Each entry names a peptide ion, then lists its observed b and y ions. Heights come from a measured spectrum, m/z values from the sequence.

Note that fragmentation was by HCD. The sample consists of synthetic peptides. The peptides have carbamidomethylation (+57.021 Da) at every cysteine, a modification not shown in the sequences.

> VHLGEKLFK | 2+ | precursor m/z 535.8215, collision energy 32
147.1128/0.139 y1
237.1346/1.000 b2
294.1812/0.147 y2
350.2187/0.281 b3
361.2158/0.003 y6++
407.2653/0.074 y3
417.7578/0.010 y7++
462.7687/0.017 b8++
486.2873/0.795 y8++
535.3602/0.071 y4
664.3777/0.046 b6
721.4243/0.430 y6
777.4617/0.042 b7
834.5084/0.771 y7
924.5302/0.047 b8
971.5673/0.027 y8

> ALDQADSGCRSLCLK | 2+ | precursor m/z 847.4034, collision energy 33
147.1128/0.577 y1
185.1284/0.611 b2
260.1969/0.383 y2
300.1554/0.380 b3
420.2275/0.594 y3
499.2511/0.244 b5
540.7681/0.419 y9++
598.2816/0.122 y10++
633.8001/0.069 y11++
697.8294/0.800 y12++
755.3428/0.836 y13++
811.8849/0.093 y14++
993.4968/0.352 y8
1080.5288/1.000 y9
1161.4954/0.064 b11
1195.5558/0.933 y10
1266.5929/0.661 y11
1274.5793/0.302 b12
1394.6515/0.092 y12
1434.6100/0.198 b13
1509.6785/0.195 y13

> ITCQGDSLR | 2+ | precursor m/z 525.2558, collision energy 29
175.1190/0.073 y1
215.1390/0.286 b2
288.2030/0.020 y2
338.1747/0.011 y6++
375.1697/0.023 b3
375.2350/0.202 y3
418.1900/0.565 y7++
468.7138/0.350 y8++
490.2620/0.067 y4
503.2282/0.021 b4
547.2834/0.645 y5
560.2497/0.004 b5
675.3420/0.602 y6
835.3727/1.000 y7
936.4203/0.488 y8

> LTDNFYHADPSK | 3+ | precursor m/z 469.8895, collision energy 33
147.1128/0.306 y1
215.1390/0.157 b2
234.1448/0.172 y2
327.6639/0.045 y6++
331.1976/1.000 y3
409.1956/0.040 y7++
446.2245/0.077 y4
482.7298/0.037 y8++
517.2617/0.114 y5
539.7513/0.072 y9++
597.2647/0.098 y10++
647.7886/0.139 y11++
654.3206/0.181 y6
817.3839/0.107 y7
1078.4952/0.027 y9

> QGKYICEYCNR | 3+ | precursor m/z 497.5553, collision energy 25
175.1190/0.139 y1
225.0999/0.038 y3++
289.1619/0.178 y2
306.6316/0.222 y4++
375.6838/0.041 b6++
440.2051/0.041 b7++
449.1925/0.895 y3
451.1682/0.271 y6++
521.7368/0.043 b8++
590.3297/0.109 b5
612.2559/1.000 y4
653.2894/0.048 y9++
681.8001/0.241 y10++
741.2985/0.621 y5
901.3291/0.255 y6

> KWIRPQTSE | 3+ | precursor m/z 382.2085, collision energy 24
148.0604/0.471 y1
235.0925/0.094 y2
292.6870/0.055 b4++
315.1815/0.016 b2
336.1401/0.005 y3
341.2134/0.018 b5++
405.2427/0.210 b6++
428.2656/0.016 b3
455.7665/0.573 b7++
499.2825/1.000 b8++
584.3667/0.028 b4
809.4781/0.016 b6
910.5258/0.013 b7

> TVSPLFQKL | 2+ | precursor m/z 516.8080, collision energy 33
132.1019/0.210 y1
201.1234/1.000 b2
260.1969/0.283 y2
288.1554/0.178 b3
324.7076/0.023 y5++
373.2340/0.357 y6++
388.2554/0.124 y3
416.7500/0.108 y7++
535.3239/0.390 y4
648.4079/0.192 y5
745.4607/0.511 y6
773.4192/0.016 b7
832.4927/0.996 y7
931.5612/0.029 y8

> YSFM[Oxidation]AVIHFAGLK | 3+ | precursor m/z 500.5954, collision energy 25
147.1128/0.054 y1
251.1026/0.289 b2
317.2183/0.018 y3
336.6950/0.063 y6++
388.2554/0.031 y4
393.2371/0.034 y7++
398.1711/0.009 b3
442.7713/0.045 y8++
478.2898/0.112 y9++
483.2311/0.031 b8++
535.3239/0.099 y5
545.2064/0.009 b4
551.8075/0.289 y10++
616.2436/0.018 b5
620.7946/0.018 b11++
625.3417/0.850 y11++
668.8577/1.000 y12++
672.3828/0.141 y6
715.3120/0.019 b6
785.4669/0.175 y7
884.5353/0.064 y8
955.5724/0.145 y9
1102.6078/0.009 y10

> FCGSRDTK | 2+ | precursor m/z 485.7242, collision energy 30
147.1128/0.402 y1
248.1605/0.903 y2
308.1064/0.116 b2
412.1900/0.321 y7++
663.3420/0.793 y6
723.2879/1.000 b6
823.3727/0.198 y7

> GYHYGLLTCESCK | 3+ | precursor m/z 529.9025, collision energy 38
147.1128/0.458 y1
221.0921/0.103 b2
307.1435/0.669 y2
342.1280/0.127 y5++
358.1510/0.799 b3
392.6518/0.067 y6++
394.1755/1.000 y3
453.2294/0.059 b8++
521.2143/0.165 b4
523.2181/0.589 y4
578.2358/0.586 b5
683.2487/0.880 y5
784.2964/0.622 y6
804.4039/0.162 b7
905.4516/0.128 b8

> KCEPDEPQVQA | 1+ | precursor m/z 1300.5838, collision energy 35
218.1135/0.063 y2
289.1329/0.128 b2
317.1819/0.180 y3
418.1755/0.338 b3
445.2405/0.030 y4
515.2283/0.018 b4
542.2933/0.995 y5
630.2552/0.579 b5
671.3359/0.094 y6
759.2978/1.000 b6
856.3505/0.076 b7
883.4156/0.340 y8
984.4091/0.270 b8
1012.4582/0.041 y9
1083.4775/0.374 b9
1211.5361/0.172 b10